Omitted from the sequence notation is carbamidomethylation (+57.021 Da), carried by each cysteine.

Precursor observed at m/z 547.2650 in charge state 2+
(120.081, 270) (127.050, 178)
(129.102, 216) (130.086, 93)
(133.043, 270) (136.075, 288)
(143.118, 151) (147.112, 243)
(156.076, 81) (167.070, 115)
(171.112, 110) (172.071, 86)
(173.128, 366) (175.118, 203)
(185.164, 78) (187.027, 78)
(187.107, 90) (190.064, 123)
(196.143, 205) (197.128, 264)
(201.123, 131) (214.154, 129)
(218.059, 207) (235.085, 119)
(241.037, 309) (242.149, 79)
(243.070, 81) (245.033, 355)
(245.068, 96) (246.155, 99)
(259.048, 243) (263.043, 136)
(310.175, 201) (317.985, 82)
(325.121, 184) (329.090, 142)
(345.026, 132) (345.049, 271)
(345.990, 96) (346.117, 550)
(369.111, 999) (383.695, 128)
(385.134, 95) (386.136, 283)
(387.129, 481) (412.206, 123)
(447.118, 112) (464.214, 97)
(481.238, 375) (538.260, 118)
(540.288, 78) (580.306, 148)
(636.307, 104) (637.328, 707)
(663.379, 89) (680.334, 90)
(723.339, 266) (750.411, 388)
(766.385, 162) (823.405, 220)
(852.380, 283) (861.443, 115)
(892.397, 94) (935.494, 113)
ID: QLESGGFEAR, 90%
Modified residues: none
Theoretical neutral mass: 1092.5200 Da
Error: -4.1 ppm
Matched intensity: 12%
Bond coverage: 5 of 9
Residues the ladder does not order: Q1-L2, G5-E8
Annotated peaks: 120.081 imm. F; 175.118 y(1); 214.154 a(2); 242.149 b(2); 246.155 y(2); 538.260 parent-H2O^2; 636.307 y(6); 723.339 y(7); 852.380 y(8)
Likely co-fragmented peptide: CGQLGVGNYK/2 at m/z 548.26, with 147.112 y(1); 218.059 b(2); 310.175 y(2); 346.117 b(3); 481.238 y(4); 580.306 y(5); 637.328 y(6); 750.411 y(7); 935.494 y(9)

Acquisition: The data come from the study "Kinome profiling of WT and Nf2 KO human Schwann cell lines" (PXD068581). The sample originates from Homo sapiens. Recorded for this sample: strain: hTERT ipn02.3 2lambda Schwann cell line; material: cultured Schwann cells; genotype: NF2 knockout; clone: NF2 knockout clone 3; medium: DMEM with 10% fetal bovine serum; extract: multiplexed kinase inhibitor bead (MIB) enrichment. Enzyme: trypsin. Instrument = Q Exactive HF; fragmentation = HCD.